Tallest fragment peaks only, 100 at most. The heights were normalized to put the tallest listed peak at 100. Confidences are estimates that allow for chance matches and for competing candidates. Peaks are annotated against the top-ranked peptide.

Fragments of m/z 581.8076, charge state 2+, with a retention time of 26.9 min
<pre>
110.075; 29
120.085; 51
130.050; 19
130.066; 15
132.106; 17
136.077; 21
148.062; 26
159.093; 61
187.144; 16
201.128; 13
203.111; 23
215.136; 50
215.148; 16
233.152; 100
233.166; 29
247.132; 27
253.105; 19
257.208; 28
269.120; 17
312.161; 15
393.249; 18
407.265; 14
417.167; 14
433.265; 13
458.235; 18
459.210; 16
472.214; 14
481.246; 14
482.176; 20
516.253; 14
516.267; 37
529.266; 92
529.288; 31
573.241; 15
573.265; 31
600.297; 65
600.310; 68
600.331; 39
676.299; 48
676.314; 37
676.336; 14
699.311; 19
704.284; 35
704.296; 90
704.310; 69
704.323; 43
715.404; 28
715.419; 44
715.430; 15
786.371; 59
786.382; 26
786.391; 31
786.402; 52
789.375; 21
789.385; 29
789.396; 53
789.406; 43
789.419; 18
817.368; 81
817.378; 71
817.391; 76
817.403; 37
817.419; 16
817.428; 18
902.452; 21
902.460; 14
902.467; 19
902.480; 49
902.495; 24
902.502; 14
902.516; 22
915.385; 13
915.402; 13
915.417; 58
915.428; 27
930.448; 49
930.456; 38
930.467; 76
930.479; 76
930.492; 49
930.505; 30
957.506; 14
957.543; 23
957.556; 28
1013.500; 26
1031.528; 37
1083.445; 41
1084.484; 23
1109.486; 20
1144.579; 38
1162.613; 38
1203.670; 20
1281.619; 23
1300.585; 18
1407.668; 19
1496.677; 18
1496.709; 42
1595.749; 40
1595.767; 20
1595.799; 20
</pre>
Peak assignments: 233.152 y2, 472.214 b4, 573.265 b5, 704.310 b6, 817.391 b7, 930.467 b8, 1031.528 b9, 516.267 b9++, 215.136 y2-H2O, 269.120 b2-NH3, 1013.500 b9-H2O, 676.314 a6, 789.396 a7, 902.480 a8, 1162.613 parent
Interpretation: REGETMILTL
Confidence: 99%
Other contenders: n/a
Matched intensity: 22%
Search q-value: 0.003
Protein: U4/U6.U5 tri-snRNP-associated protein 1 (SART1, O43290)
Location: 267-276
Species: Homo sapiens
Measured neutral mass: 1161.601 Da
Residues the ladder does not order: R1-E4

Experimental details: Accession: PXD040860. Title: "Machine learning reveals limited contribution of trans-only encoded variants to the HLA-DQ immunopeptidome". In terms of species, the sample is from Homo sapiens. Sample conditions: run type: fraction series; strain: IHW09084; material: HLA-homozygous B lymphoblastoid cells; medium: RPMI with 15% fetal bovine serum and sodium pyruvate; extract: HLA-DQ-bound peptides (SPVL3 antibody affinity eluate); fraction: RP-HPLC fraction 23. Note that the peptides were measured with no protease digestion. MS/MS acquired on TripleTOF 5600.